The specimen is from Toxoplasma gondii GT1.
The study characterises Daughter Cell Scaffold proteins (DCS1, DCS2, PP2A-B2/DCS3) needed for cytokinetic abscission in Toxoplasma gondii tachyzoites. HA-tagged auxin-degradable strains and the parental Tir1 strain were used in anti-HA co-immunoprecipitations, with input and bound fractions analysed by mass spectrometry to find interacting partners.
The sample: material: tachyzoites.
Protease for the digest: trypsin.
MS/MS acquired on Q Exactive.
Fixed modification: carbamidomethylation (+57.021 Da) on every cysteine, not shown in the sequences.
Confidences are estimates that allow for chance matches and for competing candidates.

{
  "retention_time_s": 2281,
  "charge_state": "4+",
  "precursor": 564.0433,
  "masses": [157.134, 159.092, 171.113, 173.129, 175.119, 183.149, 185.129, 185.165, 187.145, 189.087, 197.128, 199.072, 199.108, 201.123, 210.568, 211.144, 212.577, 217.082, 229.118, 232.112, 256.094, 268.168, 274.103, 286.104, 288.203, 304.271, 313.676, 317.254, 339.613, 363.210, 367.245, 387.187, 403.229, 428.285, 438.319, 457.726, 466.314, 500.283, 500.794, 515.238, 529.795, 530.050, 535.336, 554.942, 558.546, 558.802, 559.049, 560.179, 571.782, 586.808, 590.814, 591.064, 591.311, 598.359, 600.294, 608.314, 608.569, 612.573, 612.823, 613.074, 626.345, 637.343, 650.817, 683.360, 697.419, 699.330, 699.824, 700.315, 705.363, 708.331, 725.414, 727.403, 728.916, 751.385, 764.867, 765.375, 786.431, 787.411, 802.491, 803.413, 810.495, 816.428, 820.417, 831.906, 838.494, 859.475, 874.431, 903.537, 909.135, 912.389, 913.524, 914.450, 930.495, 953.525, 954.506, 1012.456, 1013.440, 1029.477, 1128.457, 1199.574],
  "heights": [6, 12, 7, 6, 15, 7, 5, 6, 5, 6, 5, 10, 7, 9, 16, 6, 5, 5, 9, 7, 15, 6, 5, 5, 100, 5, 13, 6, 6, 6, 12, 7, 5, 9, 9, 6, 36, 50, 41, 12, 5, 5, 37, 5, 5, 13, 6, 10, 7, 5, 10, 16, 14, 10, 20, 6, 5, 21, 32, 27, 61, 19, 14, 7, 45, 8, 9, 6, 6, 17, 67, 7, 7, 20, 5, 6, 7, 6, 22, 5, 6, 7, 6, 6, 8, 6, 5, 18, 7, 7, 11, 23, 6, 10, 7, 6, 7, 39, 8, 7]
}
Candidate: RPLVCVLDTGIDYNHPDLR
Match probability: 99%
Modified residues: only the fixed ones
Theoretical neutral mass: 2252.1372 Da
Precursor mass error: +3.1 ppm
Matched intensity: 56%
Bond coverage: 16 of 18
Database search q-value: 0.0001
Protein: subtilisin (TGGT1_204050, S7UVC6)
Protein positions: 252-270
Taxon: Toxoplasma gondii
Precursor neutral mass: 2252.144 Da
Matched peaks: 171.113 = GI internal, 175.119 = y1, 183.149 = PL-28 internal, 189.087 = DT-28 internal, 199.072 = DT-18 internal, 201.123 = LD-28 internal, 211.144 = PL internal, 217.082 = DT internal, 229.118 = LD internal, 256.094 = DTG-18 internal, 274.103 = DTG internal, 288.203 = y2, 313.676 = b5(2+), 363.210 = b6(2+), 367.245 = b3, 387.187 = LDTG internal, 403.229 = y3, 438.319 = a4, 457.726 = y7(2+), 466.314 = b4, 500.283 = y4, 515.238 = y8(2+), 571.782 = y9(2+), 600.294 = y10(2+), 626.345 = b5, 637.343 = y5, 650.817 = y11(2+), 697.419 = a6, 699.330 = y12-18(2+), 699.824 = y12-17(2+), 708.331 = y12(2+), 725.414 = b6, 751.385 = y6, 764.867 = y13(2+), 765.375 = y13(2+) M+1, 838.494 = b7, 914.450 = y7, 953.525 = b8, 1012.456 = y8-17, 1029.477 = y8, 1199.574 = y10